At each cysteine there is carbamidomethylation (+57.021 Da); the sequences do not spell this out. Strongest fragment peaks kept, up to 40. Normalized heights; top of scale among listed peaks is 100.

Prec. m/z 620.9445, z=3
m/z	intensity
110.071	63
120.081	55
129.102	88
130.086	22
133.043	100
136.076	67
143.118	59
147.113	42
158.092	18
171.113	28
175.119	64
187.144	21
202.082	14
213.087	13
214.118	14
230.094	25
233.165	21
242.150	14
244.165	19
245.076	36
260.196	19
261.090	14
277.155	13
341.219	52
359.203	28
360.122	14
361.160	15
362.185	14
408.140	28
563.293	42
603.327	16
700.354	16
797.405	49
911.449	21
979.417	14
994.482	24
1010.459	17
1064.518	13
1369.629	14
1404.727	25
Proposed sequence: GICPDM(+15.99)IM(+15.99)NPHGFPSR (prob. 90%)
Modified residues: oxidation on M6 and oxidation on M8
Molecular formula: C78H121N23O24S3
Calculated mass: 1859.8117 Da
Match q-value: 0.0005
Fragment matches:
110.07  imm. H
120.08  imm. F
133.04  imm. C(cam)
143.12  a2
158.09  y1-NH3
171.11  b2
175.12  y1
359.20  y3
360.12  internal PDM(+15.99)
563.29  y5
700.35  y6
797.41  y7
911.45  y8
994.48  y9-CH4SO
1369.63  y12-CH4SO

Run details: Species in the dataset: Spodoptera frugiperda and Trichoplusia ni. Experimental condition: strain: Sf21; material: cells; extract: tryptic peptides, high pH reversed-phase prefractionated; method: MaxQuant Andromeda peak list, HCD FTMS. Protein digestion was performed with trypsin. These are deconvoluted peaks, so an ion of higher charge, the precursor included, can appear at its 1+ m/z.